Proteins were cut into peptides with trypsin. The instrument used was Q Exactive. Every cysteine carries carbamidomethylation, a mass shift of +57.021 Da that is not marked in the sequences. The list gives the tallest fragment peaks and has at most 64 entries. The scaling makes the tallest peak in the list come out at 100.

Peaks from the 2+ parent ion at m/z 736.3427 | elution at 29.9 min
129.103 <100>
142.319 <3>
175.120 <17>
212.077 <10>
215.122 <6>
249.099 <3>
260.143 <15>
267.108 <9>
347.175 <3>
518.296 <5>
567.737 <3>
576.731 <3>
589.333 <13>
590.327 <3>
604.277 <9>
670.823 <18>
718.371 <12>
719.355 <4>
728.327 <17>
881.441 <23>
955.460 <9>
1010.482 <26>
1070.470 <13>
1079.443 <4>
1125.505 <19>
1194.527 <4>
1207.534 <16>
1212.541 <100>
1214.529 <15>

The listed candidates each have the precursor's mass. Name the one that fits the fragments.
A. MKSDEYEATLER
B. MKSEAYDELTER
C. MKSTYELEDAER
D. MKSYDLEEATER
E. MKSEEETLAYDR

A

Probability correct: 0.99
Fragment matches: {"1212.54": "y10", "1010.48": "y8", "881.44": "y7", "1125.51": "y9", "670.82": "y11++", "175.12": "y1", "260.14": "b2", "589.33": "y5", "718.37": "y6", "518.30": "y4", "1194.53": "y10-H2O", "347.18": "b3"}